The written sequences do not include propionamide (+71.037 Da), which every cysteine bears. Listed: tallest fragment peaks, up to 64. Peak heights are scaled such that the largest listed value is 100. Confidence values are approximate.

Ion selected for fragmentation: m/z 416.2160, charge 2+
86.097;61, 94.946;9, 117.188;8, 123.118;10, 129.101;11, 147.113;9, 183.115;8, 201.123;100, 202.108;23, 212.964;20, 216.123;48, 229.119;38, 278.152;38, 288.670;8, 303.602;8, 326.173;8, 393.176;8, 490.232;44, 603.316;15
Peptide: DLLPDMK
Estimated confidence: 99%
Close rivals: none
Mass error: -4.0 ppm
Share of listed intensity explained: 70%
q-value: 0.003
Protein: RNASET2 protein (RNASET2, Q0III8)
Precursor neutral mass: 830.417 Da
Order taken from the database: D1-L2
Annotated peaks: [(147.113, "y(1)"), (278.152, "y(2)"), (393.176, "y(3)"), (490.232, "y(4)"), (603.316, "y(5)"), (229.119, "b(2)"), (129.101, "y(1)-H2O"), (201.123, "a(2)"), (326.173, "internal LPD"), (86.097, "L/I immonium")]

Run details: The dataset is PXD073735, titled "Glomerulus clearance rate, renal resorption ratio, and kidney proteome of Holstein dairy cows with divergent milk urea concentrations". Organism(s): Bos taurus. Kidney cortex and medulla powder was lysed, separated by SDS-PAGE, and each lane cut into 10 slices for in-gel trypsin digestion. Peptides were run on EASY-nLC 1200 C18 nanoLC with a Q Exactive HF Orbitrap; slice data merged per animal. Conditions of this sample: strain: German Holstein; material: kidney cortex and medulla; medium: total mixed ration, 15% crude protein. Peptides were produced with trypsin as the protease. Measurements were performed with Q Exactive HF as the instrument.